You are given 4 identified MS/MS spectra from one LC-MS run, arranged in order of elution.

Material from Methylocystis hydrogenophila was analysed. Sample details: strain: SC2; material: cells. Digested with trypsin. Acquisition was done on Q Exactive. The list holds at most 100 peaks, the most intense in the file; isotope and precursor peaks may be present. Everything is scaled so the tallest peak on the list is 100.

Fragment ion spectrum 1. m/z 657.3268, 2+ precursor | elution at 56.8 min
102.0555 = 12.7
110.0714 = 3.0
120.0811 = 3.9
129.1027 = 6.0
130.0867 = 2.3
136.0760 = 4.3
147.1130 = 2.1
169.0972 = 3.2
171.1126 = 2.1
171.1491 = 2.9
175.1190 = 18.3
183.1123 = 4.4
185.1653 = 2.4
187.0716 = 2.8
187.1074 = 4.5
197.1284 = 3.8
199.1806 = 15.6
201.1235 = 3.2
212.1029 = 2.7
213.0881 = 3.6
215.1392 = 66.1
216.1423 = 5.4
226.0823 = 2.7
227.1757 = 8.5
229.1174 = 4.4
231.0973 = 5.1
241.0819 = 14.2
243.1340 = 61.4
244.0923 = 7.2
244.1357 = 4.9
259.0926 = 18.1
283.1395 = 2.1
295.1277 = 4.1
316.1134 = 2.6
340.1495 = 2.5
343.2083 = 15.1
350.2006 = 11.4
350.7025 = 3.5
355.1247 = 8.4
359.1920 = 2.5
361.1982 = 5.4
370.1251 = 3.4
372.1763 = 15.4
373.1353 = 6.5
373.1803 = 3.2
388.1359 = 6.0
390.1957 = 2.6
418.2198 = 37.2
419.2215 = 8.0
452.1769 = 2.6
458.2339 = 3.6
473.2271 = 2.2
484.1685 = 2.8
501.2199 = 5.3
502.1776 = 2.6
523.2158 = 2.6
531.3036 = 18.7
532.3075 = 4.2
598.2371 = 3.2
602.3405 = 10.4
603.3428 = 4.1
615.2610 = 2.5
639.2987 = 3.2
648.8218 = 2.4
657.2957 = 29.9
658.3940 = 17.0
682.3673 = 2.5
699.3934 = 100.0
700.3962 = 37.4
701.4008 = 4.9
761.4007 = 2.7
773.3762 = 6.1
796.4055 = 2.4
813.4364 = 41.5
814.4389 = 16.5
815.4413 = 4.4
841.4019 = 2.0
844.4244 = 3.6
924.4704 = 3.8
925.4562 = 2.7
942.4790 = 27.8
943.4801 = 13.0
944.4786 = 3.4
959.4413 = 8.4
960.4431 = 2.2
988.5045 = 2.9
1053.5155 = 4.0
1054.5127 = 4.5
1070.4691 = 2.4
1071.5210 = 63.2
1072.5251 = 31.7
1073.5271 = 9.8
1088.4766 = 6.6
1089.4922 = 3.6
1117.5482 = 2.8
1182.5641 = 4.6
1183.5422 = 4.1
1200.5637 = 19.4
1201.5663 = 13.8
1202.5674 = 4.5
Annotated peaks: y6 699.3934, a2 215.1392, y9 1071.5210, b2 243.1340, y7 813.4364, y6 isotope 700.3962, y3 418.2198, y9 isotope 1072.5251, y8 942.4790, y10 1200.5637, y4 531.3036, y1 175.1190, int(EE) 259.0926, y7 isotope 814.4389, b3 372.1763, int(EE-H2O) 241.0819, y10 isotope 1201.5663, y8 isotope 943.4801, E immonium 102.0555, y6++ 350.2006, y5 602.3405, y9 2nd isotope 1073.5271, int(EEN-H2O) 355.1247, y3 isotope 419.2215, int(EN) 244.0923, int(EEN) 373.1353, int(EEE) 388.1359, y2 361.1982, a2 isotope 216.1423, b4 501.2199, int(EE-CO) 231.0973, y6 2nd isotope 701.4008, b2 isotope 244.1357, y10-H2O 1182.5641, y9-H2O isotope 1054.5127, y10 2nd isotope 1202.5674, y7 2nd isotope 815.4413, y4 isotope 532.3075, y10-NH3 1183.5422, y5 isotope 603.3428, y9-H2O 1053.5155, y8-H2O 924.4704, y6++ isotope 350.7025, int(EEE-H2O) 370.1251, y8 2nd isotope 944.4786, int(PA) 169.0972, b3 isotope 373.1803, b5-NH3 598.2371, int(EN-H2O) 226.0823, int(NP) 212.1029, y8-NH3 925.4562, int(EEEN) 502.1776, y6-NH3 682.3673, b5 615.2610, y7-NH3 796.4055, a4 473.2271, int(LG) 171.1126, int(NPA) 283.1395
ID: IEEENPALGWR
Estimated probability: 0.99
Alternative assignments: nothing close
Molecular formula: C58H88N16O19 | Calculated mass: 1312.6412 Da | Intensity explained: 79% | Neutral mass: 1312.639 Da | Stretches of unproven order: none

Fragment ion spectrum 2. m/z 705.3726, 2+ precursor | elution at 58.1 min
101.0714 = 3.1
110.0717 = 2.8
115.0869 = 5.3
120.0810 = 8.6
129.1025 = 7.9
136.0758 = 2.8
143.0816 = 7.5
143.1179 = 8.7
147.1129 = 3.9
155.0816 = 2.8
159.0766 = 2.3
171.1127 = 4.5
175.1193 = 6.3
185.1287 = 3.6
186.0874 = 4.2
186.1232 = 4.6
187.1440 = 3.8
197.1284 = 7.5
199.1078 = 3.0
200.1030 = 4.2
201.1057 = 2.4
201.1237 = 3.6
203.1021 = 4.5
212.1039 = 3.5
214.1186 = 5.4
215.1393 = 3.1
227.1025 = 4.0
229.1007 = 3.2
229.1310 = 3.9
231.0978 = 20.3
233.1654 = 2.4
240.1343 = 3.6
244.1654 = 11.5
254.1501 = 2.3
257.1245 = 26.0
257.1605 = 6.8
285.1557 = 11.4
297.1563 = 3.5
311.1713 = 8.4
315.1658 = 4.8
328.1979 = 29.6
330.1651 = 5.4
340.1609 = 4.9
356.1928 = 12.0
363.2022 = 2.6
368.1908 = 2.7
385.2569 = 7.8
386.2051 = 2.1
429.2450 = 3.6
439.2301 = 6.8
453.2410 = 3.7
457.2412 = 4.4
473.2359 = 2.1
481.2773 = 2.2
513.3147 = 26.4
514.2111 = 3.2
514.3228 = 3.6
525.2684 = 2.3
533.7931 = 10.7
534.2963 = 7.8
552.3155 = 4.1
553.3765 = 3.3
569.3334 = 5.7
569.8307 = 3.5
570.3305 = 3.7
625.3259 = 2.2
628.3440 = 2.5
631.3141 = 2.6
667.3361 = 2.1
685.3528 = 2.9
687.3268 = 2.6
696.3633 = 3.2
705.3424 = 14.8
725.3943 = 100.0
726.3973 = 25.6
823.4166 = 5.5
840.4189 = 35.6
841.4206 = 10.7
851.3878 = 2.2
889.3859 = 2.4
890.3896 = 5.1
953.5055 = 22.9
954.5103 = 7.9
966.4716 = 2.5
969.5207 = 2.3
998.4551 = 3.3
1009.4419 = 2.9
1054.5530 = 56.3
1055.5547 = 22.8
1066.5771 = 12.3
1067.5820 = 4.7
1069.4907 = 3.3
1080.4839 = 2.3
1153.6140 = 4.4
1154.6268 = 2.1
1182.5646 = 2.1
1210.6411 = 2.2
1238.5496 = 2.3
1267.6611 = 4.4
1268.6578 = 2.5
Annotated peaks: y7 725.3943, y10 1054.5530, y8 840.4189, a5 328.1979, y5 513.3147, b4 257.1245, y7 isotope 726.3973, y9 953.5055, y10 isotope 1055.5547, b5 356.1928, int(AGGV) 285.1557, y8 isotope 841.4206, y9 isotope 954.5103, y3 385.2569, b2 143.0816, int(TL-H2O) 197.1284, b6-H2O 439.2301, y1 175.1193, int(TLD) 330.1651, int(GGV) 214.1186, a2 115.0869, int(GGVT) 315.1658, b6 457.2412, y13 1267.6611, y11 1153.6140, int(AGG) 186.0874, b3 200.1030, b7-H2O 552.3155, a4 229.1310, int(TL-CO) 187.1440, a6 429.2450, int(VT) 201.1237, y5 isotope 514.3228, precursor-H2O++ 696.3633, int(TL) 215.1393, b8 685.3528, y7++ 363.2022, y13 isotope 1268.6578, y6 628.3440, y13-H2O++ 625.3259, y12 1210.6411, y11 isotope 1154.6268, b8-H2O 667.3361
ID: AAGGVTLDPDGAPLR
Estimated probability: 0.99
Alternative assignments: nothing close
Molecular formula: C60H100N18O21 | Calculated mass: 1408.7310 Da | Intensity explained: 66% | Neutral mass: 1408.731 Da | Stretches of unproven order: G11-A12, P13-L14

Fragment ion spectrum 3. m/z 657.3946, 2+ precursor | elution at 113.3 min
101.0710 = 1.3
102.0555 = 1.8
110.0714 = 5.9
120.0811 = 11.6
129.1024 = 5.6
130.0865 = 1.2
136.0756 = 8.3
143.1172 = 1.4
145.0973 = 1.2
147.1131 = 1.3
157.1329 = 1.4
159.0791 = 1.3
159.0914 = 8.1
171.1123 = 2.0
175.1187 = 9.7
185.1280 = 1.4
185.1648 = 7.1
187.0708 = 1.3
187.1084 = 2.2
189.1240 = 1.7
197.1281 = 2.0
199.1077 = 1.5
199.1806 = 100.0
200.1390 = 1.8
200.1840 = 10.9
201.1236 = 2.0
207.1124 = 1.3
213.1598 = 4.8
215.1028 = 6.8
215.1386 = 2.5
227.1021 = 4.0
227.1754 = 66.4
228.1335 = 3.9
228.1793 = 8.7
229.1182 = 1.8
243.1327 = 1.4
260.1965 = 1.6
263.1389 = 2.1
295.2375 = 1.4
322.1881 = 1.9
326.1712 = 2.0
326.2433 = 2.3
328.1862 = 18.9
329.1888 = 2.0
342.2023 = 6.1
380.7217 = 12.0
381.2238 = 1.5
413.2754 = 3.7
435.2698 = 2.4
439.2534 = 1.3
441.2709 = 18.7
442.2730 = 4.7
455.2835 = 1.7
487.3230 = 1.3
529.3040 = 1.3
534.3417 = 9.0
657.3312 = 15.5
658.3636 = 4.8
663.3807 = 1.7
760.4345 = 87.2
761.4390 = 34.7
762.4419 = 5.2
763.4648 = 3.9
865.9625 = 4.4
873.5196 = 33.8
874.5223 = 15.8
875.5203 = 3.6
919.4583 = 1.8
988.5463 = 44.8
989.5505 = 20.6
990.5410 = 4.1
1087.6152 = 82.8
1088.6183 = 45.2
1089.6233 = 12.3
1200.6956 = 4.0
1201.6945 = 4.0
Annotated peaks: a2 199.1806, y6 760.4345, y9 1087.6152, b2 227.1754, y9 isotope 1088.6183, y8 988.5463, y6 isotope 761.4390, y7 873.5196, y8 isotope 989.5505, int(IVD) 328.1862, b4 441.2709, y7 isotope 874.5223, y9 2nd isotope 1089.6233, y6++ 380.7217, F immonium 120.0811, a2 isotope 200.1840, y1 175.1187, y4 534.3417, b2 isotope 228.1793, int(IV-CO) 185.1648, int(VD) 215.1028, int(EVL) 342.2023, y6 2nd isotope 762.4419, int(IV) 213.1598, b4 isotope 442.2730, y10 1200.6956, y10 isotope 1201.6945, int(PE) 227.1021, a4 413.2754, y7 2nd isotope 875.5203, y3 435.2698, b3 326.2433, int(VD-CO) 187.1084, int(DL-CO) 201.1236, int(IVD) isotope 329.1888, int(DLP) 326.1712, y2 322.1881, E immonium 102.0555, int(DL) 229.1182, y5 663.3807, int(PE-CO) 199.1077, y6++ isotope 381.2238, int(LPEV) 439.2534
ID: IIVDLPEVLFR
Estimated probability: 0.99
Alternative assignments: nothing close
Molecular formula: C63H104N14O16 | Calculated mass: 1312.7755 Da | Intensity explained: 88% | Neutral mass: 1312.775 Da | Stretches of unproven order: none

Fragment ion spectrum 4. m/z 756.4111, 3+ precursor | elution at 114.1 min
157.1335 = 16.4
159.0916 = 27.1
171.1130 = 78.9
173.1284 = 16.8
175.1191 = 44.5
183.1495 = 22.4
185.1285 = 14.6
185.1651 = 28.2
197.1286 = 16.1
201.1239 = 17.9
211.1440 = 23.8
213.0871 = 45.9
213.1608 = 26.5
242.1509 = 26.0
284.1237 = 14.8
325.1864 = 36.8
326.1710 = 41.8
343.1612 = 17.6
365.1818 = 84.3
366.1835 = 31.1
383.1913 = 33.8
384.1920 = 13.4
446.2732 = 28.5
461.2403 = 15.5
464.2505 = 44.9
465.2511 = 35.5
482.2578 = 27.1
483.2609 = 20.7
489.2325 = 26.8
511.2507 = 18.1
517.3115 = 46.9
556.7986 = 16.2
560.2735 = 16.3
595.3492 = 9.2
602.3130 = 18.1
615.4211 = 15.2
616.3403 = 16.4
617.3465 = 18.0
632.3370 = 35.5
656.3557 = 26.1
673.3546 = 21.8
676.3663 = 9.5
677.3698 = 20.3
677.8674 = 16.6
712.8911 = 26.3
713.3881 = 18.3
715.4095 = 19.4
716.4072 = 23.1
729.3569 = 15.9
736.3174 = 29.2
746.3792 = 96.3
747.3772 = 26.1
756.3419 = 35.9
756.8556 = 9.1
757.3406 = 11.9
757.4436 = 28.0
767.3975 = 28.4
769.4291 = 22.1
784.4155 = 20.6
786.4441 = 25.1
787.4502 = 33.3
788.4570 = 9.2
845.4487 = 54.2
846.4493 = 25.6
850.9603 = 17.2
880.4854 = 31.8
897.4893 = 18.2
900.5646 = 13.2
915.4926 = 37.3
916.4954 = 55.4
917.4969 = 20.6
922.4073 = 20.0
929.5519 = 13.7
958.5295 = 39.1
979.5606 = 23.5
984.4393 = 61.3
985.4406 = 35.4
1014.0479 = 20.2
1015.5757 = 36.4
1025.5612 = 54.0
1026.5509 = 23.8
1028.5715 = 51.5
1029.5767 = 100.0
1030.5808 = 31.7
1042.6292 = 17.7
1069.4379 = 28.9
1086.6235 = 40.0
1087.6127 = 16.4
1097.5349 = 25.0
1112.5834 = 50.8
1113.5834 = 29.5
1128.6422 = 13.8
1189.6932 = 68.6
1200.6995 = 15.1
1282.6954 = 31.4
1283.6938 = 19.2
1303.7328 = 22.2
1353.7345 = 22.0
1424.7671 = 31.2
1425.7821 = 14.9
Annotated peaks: b2 171.1130, y10 1025.5612, y11 1112.5834, int(PDL) 326.1710, b20-NH3++ 958.5295, int(VAPD) 383.1913, y13 1282.6954, y15 1424.7671, y11 isotope 1113.5834, y7-NH3 767.3975, int(PDLY) 489.2325, y15++ 712.8911, y6 656.3557, b3 242.1509, y16++ 769.4291, y14 1353.7345, int(PDLYIA) 673.3546, y7 784.4155, y14++ 677.3698, y13 isotope 1283.6938, y15++ isotope 713.3881, y8 897.4893, y17++ 850.9603, y14++ isotope 677.8674, y11++ 556.7986, y15 isotope 1425.7821, int(APD) 284.1237, int(VAPD) isotope 384.1920
ID: AVAPDLYIAAGISGAIQHLAGMK
Estimated probability: 0.99
Alternative assignments: nothing close
Molecular formula: C102H167N27O29S | Calculated mass: 2266.2144 Da | Intensity explained: 27% | Neutral mass: 2266.211 Da | Stretches of unproven order: A1-V2, P4-L6, G11-I12, G14-A15, H18-K23